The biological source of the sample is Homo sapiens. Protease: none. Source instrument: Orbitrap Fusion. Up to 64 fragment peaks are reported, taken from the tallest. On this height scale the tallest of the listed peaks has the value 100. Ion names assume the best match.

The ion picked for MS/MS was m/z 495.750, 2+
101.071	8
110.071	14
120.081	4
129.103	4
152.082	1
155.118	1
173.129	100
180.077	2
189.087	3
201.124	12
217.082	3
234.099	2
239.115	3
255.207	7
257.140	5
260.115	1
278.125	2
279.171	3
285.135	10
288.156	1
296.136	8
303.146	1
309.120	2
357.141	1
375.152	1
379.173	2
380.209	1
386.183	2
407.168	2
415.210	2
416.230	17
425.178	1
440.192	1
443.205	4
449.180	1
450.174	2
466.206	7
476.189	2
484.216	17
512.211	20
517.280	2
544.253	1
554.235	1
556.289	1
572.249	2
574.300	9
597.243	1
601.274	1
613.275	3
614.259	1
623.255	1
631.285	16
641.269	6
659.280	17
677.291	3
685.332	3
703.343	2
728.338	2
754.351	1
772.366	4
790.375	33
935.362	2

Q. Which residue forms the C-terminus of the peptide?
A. Residue: leucine or isoleucine (L/I).

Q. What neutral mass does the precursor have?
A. In daltons, 989.485, from (m/z − 1.00728) × 2.

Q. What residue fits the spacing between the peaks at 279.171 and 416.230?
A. The spacing of 137.059 matches histidine (H), whose residue mass is 137.059.

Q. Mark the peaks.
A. a2 (173.129) | y7 (790.375) | y3 (416.230) | imm(H) (110.071) | b2 (201.124) | internal HF (285.135) | y5 (574.300) | internal GTH (296.136) | internal HF-CO (257.140) | internal GTHF (443.205) | y7-H2O (772.366) | imm(F) (120.081) | internal TH (239.115) | y2 (279.171) | internal SE-CO (189.087) | internal SE (217.082) | y6-H2O (685.332) | y6 (703.343) | internal GTH-H2O (278.125) | y4 (517.280) | internal THF (386.183) | internal EGTH (425.178) | y5-H2O (556.289) | b3 (288.156) | internal SEGT (375.152)

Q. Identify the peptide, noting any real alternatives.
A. TVSEGTHFL
P(correct): 99%
Alternatives: -

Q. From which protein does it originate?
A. Zinc transporter ZIP6 (SLC39A6, Q13433), residues 194 to 202.

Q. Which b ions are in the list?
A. b2 and b3.

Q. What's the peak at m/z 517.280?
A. m/z 517.280 represents y4, namely the last 4 residues (THFL), charge 1+.

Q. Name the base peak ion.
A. The peak at m/z 173.129 comes from a2, that is, the first 2 residues (TV), charge 1+, minus CO.